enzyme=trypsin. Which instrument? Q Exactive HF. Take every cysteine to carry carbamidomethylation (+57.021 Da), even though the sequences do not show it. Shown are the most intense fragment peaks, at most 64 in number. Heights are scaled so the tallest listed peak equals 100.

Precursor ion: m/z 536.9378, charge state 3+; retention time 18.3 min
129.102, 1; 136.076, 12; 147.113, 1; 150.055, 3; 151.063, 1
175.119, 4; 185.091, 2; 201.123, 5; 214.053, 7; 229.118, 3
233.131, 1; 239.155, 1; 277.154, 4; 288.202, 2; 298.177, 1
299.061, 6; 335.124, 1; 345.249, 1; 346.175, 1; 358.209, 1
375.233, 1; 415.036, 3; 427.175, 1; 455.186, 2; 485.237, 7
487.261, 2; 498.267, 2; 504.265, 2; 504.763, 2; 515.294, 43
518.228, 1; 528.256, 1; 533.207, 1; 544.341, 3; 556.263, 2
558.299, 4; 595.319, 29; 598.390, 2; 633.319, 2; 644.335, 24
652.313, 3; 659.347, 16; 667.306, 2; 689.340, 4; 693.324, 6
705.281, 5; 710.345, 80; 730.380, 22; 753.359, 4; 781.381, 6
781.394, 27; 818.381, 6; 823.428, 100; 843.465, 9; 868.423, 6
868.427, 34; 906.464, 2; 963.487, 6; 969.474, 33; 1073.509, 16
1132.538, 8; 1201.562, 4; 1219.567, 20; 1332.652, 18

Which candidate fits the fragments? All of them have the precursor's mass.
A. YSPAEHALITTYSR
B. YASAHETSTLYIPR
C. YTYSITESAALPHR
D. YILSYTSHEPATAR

D, sequence YILSYTSHEPATAR.

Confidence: very strong
Annotation: 515.294 y5 | 868.427 y8 | 969.474 y9 | 781.394 y7 | 644.335 y6 | 1219.567 y11 | 1332.652 y12 | 136.076 Y immonium | 1132.538 y10 | 485.237 y9++ | 1201.562 y11-H2O | 277.154 b2 | 175.119 y1 | 455.186 int. TSHE | 498.267 y5-NH3